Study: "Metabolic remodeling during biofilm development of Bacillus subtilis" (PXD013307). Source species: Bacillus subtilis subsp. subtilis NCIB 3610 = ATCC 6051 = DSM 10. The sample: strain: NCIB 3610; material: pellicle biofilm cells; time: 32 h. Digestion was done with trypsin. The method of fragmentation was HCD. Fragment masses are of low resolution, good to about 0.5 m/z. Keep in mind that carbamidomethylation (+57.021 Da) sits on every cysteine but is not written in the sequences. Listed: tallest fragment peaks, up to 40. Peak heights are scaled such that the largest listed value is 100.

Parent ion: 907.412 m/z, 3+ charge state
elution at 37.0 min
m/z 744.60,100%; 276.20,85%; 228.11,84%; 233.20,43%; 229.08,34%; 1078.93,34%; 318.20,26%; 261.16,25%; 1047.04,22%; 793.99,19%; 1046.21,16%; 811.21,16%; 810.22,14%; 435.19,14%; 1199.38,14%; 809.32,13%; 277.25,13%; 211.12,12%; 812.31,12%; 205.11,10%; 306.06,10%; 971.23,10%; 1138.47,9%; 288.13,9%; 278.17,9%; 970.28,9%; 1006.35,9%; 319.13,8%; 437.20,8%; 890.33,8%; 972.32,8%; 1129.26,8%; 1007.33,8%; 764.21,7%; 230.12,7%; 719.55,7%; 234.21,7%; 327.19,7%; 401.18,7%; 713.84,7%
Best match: IFGFTPTNGMHNIHM(+15.99)NQGNAMDTR
Confidence in the match: fair
Also possible: IFGFTPTNGM(+15.99)HNIHMNQGNAMDTR (speculative)
The fragments leave the site open.
Taxon: Bacillus subtilis
Observed mass: 2719.214 Da
Assigned peaks for the leading candidate: y2 at 276.20 | y9 at 1006.35 | b2 at 261.16 | b3 at 318.20 | a2 at 233.20 | a4 at 437.20